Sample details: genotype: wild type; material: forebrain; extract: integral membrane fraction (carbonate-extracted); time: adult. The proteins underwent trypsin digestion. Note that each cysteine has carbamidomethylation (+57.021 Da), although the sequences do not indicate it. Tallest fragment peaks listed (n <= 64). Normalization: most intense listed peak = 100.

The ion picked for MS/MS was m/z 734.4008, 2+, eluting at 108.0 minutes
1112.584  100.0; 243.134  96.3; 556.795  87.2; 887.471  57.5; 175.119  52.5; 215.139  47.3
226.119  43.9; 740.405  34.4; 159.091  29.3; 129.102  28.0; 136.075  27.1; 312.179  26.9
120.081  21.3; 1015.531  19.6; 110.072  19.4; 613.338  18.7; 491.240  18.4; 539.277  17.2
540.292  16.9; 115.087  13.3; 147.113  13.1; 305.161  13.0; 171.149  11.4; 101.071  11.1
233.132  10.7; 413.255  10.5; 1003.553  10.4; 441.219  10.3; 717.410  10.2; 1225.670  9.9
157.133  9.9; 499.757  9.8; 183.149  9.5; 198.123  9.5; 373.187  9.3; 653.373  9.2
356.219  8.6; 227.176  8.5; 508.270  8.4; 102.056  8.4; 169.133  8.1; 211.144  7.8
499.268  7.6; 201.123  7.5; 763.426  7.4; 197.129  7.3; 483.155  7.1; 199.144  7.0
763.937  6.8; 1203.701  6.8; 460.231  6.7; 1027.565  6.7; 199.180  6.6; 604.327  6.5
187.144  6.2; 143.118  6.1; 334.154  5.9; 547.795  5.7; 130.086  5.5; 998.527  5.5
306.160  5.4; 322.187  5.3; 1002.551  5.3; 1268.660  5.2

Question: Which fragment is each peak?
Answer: y1+ +R (175.12); y2+ +H (312.18); y3+ +E (441.22); y4+ +V (540.29); y5+ +I (653.37); y6+ +S (740.41); y7+ +F (887.47); y8+ +Q (1015.53); y8++ (508.27); y9+ +P (1112.58); y9++ (556.80); y10+ +L (1225.67); y10++ (613.34); b2+ +IE (243.13); b3+ +L (356.22); y8-H2O++ (499.27); y8-NH3++ (499.76); y9-H2O++ (547.80); y10-H2O++ (604.33); a2+ (215.14); internal LP-CO (183.15); internal PQ-CO (198.12); internal SI (201.12); internal LP (211.14); internal PQ (226.12); internal PQF (373.19); immonium Q (101.07); immonium E (102.06); immonium H (110.07); immonium F (120.08)

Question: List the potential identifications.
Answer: IELPQFSIVEHR
Estimated confidence: almost certain
Competing matches: none

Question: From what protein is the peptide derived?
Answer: Gamma-aminobutyric acid receptor subunit beta-3 (Gabrb3, P63080), residues 206 to 217.

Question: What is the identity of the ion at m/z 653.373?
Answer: Identity of m/z 653.373: y5+ - the last 5 residues (IVEHR), charge 1+.

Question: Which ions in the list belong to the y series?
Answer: y1, y2, y3, y4, y5, y6, y7, y8, y9 and y10.

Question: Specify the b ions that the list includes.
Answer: b2 and b3.